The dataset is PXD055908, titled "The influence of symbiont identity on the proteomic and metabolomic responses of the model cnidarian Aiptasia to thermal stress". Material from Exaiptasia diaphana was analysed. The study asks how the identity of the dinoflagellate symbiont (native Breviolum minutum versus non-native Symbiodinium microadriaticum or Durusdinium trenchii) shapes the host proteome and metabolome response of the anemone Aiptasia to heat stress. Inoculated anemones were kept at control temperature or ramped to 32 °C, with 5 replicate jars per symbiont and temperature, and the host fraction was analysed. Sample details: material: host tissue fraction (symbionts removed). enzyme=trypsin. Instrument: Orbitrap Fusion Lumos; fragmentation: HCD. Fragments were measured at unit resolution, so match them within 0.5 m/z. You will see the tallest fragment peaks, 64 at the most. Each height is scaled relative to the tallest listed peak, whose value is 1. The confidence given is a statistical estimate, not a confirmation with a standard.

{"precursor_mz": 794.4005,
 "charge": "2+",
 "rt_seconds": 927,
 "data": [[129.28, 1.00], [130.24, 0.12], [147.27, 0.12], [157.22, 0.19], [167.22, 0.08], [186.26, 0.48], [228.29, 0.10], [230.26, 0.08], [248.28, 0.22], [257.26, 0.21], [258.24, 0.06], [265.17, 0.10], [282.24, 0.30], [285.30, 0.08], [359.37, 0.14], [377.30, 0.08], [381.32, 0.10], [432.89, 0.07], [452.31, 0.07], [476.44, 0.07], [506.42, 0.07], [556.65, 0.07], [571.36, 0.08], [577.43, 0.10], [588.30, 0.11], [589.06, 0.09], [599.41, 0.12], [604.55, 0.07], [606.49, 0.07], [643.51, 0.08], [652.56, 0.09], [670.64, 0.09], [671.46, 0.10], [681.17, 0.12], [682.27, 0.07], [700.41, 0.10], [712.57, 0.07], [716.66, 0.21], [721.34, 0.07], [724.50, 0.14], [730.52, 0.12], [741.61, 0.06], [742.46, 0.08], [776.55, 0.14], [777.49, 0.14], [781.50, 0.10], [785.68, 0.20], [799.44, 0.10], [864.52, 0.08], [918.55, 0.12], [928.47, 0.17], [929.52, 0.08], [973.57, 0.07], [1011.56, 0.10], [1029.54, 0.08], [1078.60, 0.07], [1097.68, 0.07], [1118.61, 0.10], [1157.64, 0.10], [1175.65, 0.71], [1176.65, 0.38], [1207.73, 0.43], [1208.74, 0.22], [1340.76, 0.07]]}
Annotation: 129.28 is a2 | 147.27 is y1 | 157.22 is b2 | 228.29 is b3 | 230.26 is y2-18 | 248.28 is y2 | 257.26 is a4 | 285.30 is b4 | 359.37 is y3-18 | 377.30 is y3 | 432.89 is b8^2 | 476.44 is y4 | 506.42 is b9^2 | 577.43 is y5 | 588.30 is y9^2 | 606.49 is b11^2 | 643.51 is y10-18^2 | 652.56 is y10^2 or b7-18 | 681.17 is y11^2 | 716.66 is y12^2 | 724.50 is y6 | 785.68 is precursor-18^2 | 864.52 is b8 | 918.55 is y7 | 1011.56 is b9 | 1078.60 is y8 | 1157.64 is y9-18 | 1175.65 is y9 | 1176.65 is y9+i | 1340.76 is b12
Peptide call: GVAGKPC(+57.02)H(+57.02)FTVETK
Estimated probability: 90%
Calculated monoisotopic mass: 1586.7875 Da | Error: -0.7 ppm | Share of listed intensity explained: 55% | Cleavages seen: 12 of 13 | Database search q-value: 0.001 | Measured neutral mass: 1586.786 Da | Order not fixed by the main ion series: G1-V2